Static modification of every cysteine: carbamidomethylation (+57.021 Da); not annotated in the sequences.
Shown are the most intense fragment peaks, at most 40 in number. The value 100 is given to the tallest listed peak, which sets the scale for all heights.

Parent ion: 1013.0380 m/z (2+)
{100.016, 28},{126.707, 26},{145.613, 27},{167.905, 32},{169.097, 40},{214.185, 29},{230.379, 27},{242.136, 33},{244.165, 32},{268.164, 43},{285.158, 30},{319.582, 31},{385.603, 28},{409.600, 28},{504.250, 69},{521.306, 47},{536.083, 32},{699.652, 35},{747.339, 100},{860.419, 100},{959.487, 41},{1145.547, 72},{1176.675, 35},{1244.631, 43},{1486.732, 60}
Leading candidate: IGTPAVLEVDAVIGADGANSR (highly likely)
Chemical formula: C86H145N25O31; Theoretical neutral mass: 2024.0538 Da; Mass error: +3.8 ppm; Matched intensity: 61%; Backbone bonds with an ion: 7 of 20; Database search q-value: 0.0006; Protein: Geranylgeranyl diphosphate reductase, chloroplastic (LOC112295439, A9U1T8); Protein positions: 254-274; Organism: Physcomitrium patens; Measured neutral mass: 2024.061 Da; Order not shown by the fragments: I1-V6, L7-E8, D10-A11, G14-D16, G17-R21
Matched peaks:
{100.016, 28} <unassigned>,{126.707, 26} <unassigned>,{145.613, 27} <unassigned>,{167.905, 32} <unassigned>,{169.097, 40} <int. PA>,{214.185, 29} <unassigned>,{230.379, 27} <unassigned>,{242.136, 33} <unassigned>,{244.165, 32} <a3>,{268.164, 43} <int. PAV>,{285.158, 30} <unassigned>,{319.582, 31} <unassigned>,{385.603, 28} <unassigned>,{409.600, 28} <unassigned>,{504.250, 69} <y5>,{521.306, 47} <b6-H2O>,{536.083, 32} <unassigned>,{699.652, 35} <unassigned>,{747.339, 100} <y8>,{860.419, 100} <y9>,{959.487, 41} <y10>,{1145.547, 72} <y12>,{1176.675, 35} <unassigned>,{1244.631, 43} <y13>,{1486.732, 60} <y15>

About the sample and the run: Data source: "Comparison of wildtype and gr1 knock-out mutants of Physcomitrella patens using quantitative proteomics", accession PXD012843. Biological source: Physcomitrium patens. Sample details: material: protonema; treatment: low light; mixed genotypes: wild type background (plastid roGFP2 sensor line) and gr1 knockout. Digested with trypsin. These are HCD spectra acquired on Q Exactive.